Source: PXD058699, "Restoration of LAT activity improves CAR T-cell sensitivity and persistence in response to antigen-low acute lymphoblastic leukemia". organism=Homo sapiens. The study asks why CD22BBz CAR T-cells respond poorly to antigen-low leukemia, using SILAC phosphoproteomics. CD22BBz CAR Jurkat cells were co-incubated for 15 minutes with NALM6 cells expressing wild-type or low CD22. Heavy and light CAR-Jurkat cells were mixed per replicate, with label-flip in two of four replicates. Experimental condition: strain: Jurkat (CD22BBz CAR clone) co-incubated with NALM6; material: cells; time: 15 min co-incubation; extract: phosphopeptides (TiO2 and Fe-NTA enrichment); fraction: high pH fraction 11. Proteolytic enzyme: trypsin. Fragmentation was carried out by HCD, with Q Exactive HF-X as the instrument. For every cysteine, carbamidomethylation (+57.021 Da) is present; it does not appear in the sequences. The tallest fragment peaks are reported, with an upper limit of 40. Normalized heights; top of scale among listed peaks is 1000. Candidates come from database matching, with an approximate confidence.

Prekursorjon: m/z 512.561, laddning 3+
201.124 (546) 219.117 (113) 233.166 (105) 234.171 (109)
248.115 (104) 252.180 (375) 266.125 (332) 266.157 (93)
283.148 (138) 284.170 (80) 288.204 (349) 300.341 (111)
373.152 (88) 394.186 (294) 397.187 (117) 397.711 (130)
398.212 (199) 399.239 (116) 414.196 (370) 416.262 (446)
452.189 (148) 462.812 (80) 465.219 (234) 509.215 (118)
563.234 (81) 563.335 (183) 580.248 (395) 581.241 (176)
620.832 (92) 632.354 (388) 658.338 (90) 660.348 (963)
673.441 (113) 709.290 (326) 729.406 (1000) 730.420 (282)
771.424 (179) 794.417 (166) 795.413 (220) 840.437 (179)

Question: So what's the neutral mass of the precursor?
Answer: M = (m/z − 1.00728) × 3 = 1534.661 Da.

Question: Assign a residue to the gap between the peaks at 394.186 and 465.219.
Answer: The two peaks differ by 71.033; this matches alanine (A), residue mass 71.037.

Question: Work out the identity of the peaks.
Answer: 729.41 (y(6)-H3PO4+) | 416.26 (y(3)+) | 580.25 (b(6)+) | 632.35 (y(5)-H3PO4+) | 414.20 (y(6)++) | 288.20 (y(2)+) | 266.13 (b(3)+) | 709.29 (b(7)+) | 394.19 (b(4)+) | 465.22 (b(5)+) | 563.34 (y(4)+) | 452.19 (internal HQAD) | 399.24 (y(3)-NH3+) | 248.12 (b(3)-H2O+) | 563.23 (y(9)-NH3++)

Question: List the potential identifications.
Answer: AGHQADEPS[+79.9663]FQIR
Confidence: near certain
Could also be: none in contention

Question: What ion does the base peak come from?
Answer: m/z 729.406 is labelled y(6)-H3PO4+, which refers to the last 6 residues (PSFQIR), charge 1+ after loss of phosphoric acid.

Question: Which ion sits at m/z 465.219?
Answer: mz=465.219; ion=b(5)+; description=the first 5 residues (AGHQA), charge 1+

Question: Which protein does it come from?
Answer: Ras-related protein Rab-37 (RAB37, Q96AX2), residues 195 to 207.